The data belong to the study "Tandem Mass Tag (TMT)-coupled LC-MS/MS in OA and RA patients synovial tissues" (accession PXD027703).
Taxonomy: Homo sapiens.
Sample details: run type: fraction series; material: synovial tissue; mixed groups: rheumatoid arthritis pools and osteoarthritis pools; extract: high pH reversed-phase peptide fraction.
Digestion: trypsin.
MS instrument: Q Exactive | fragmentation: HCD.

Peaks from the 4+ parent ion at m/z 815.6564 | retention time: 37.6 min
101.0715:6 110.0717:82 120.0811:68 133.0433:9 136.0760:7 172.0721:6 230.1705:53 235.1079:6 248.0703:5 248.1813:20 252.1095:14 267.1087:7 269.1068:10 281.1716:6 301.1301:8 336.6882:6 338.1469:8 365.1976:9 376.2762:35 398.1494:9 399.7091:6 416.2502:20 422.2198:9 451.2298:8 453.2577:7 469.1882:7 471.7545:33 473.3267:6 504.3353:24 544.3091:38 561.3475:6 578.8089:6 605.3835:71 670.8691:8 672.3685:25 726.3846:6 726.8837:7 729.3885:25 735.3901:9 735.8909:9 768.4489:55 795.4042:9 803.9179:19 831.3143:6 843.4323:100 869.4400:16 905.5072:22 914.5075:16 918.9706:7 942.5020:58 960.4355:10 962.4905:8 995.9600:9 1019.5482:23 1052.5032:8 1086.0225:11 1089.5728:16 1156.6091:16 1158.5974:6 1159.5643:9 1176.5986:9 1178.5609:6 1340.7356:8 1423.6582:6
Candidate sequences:
* (+229.16)-WQQGNVFSC(+57.02)SVMHEALHNHYTQK(+229.16), probability 0.99
PTMs: a TMT 6/10/11-plex tag on the N-terminus, carbamidomethylation on C9 and a TMT 6/10/11-plex tag on K23; Elemental formula: C138[13C]8H217N39[15N]2O40S2; Matched intensity: 90%; Bond coverage: 22 of 22; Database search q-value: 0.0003; Order not shown by the fragments: none
Fragment ions: 376.2762 = y1, 504.3353 = y2, 605.3835 = y3, 768.4489 = y4, 905.5072 = y5, 453.2577 = y5++, 1019.5482 = y6, 1156.6091 = y7, 578.8089 = y7++, 1340.7356 = y9, 670.8691 = y9++, 735.3901 = y10++, 803.9179 = y11++, 869.4400 = y12++, 918.9706 = y13++, 962.4905 = y14++, 1086.0225 = y16++, 1159.5643 = y17++, 416.2502 = b1, 544.3091 = b2, 672.3685 = b3, 729.3885 = b4, 843.4323 = b5, 942.5020 = b6, 1089.5728 = b7, 1176.5986 = b8, 1423.6582 = b10, 960.4355 = b14++, 995.9600 = b15++, 1052.5032 = b16++, 726.3846 = y10-H2O++, 726.8837 = y10-NH3++, 795.4042 = y11-NH3++, 1158.5974 = b8-H2O, 914.5075 = a6, 172.0721 = internal-GN, 235.1079 = internal-FS, 248.0703 = internal-SC(+57.02), 252.1095 = internal-HN, 267.1087 = internal-HE, 269.1068 = internal-MH, 301.1301 = internal-HY, 338.1469 = internal-HEA, 398.1494 = internal-MHE, 451.2298 = internal-HEAL, 469.1882 = internal-MHEA, 101.0715 = immonium Q, 110.0717 = immonium H, 120.0811 = immonium F, 133.0433 = immonium C(cam), 136.0760 = immonium Y, 230.1705 = tag ion, 735.8909 = y10++ 13C